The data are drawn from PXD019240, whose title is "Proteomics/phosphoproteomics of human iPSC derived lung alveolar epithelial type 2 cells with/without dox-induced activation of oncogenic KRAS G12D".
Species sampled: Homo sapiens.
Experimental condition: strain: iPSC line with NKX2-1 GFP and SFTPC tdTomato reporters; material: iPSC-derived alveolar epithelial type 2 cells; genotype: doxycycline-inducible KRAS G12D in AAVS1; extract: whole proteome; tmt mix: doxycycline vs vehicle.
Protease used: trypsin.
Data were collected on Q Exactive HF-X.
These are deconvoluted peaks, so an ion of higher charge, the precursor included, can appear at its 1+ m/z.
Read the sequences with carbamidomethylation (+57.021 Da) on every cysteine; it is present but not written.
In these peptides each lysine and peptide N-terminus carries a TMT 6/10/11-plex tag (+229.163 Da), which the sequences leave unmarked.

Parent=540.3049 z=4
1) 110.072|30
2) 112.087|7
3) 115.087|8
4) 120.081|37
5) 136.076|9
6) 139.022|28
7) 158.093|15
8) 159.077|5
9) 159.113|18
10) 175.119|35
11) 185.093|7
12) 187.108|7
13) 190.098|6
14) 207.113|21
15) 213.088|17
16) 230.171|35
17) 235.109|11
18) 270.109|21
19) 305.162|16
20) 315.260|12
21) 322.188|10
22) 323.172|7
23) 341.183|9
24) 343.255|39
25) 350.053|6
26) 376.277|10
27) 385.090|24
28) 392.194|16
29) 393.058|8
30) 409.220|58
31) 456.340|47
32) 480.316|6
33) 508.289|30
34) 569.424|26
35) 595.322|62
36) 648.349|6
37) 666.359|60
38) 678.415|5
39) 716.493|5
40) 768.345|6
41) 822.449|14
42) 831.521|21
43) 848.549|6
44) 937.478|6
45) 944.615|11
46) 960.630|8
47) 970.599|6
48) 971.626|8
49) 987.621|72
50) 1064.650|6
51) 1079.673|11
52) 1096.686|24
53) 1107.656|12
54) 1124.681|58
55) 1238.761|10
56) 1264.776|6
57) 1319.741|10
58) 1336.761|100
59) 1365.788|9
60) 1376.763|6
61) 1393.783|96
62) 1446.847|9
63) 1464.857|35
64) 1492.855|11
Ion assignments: 175.119 = y(1) +R | 322.188 = y(2) +F | 409.220 = y(3) +S | 508.289 = y(4) +V | 595.322 = y(5) +S | 666.359 = y(6) +A | 822.449 = y(8) +GV | 937.478 = y(9) +D | 343.255 = b(1) +L | 456.340 = b(2) +L | 569.424 = b(3) +L | 716.493 = b(4) +F | 831.521 = b(5) +D | 987.621 = b(6) +R | 1124.681 = b(7) +H | 1336.761 = b(9) +PD | 1393.783 = b(10) +G | 1492.855 = b(11) +V | 158.093 = y(1)-17 | 305.162 = y(2)-17 | 392.194 = y(3)-17 | 648.349 = y(6)-18 | 970.599 = b(6)-17 | 1107.656 = b(7)-17 | 1319.741 = b(9)-17 | 1376.763 = b(10)-17 | 315.260 = a(1) | 1096.686 = a(7) | 1365.788 = a(10) | 1464.857 = a(11) | 159.077 = int. AS | 159.113 = int. SV-28 | 185.093 = int. PD-28 | 187.108 = int. SV | 207.113 = int. SF-28 | 213.088 = int. PD | 235.109 = int. SF | 270.109 = int. PDG | 110.072 = immonium H | 112.087 = immonium R-17 | 120.081 = immonium F | 230.171 = cleaved tag
Proposed peptides:
* LLLFDRHPDGVASVSFR | 0.99
PTMs: only the fixed ones
Molecular formula: C96[13C]4H157N26[15N]O26
Calculated mass: 2157.1898 Da
Precursor error: +0.3 ppm
Share of listed intensity explained: 85%
Organism: Homo sapiens
Neutral mass: 2157.190 Da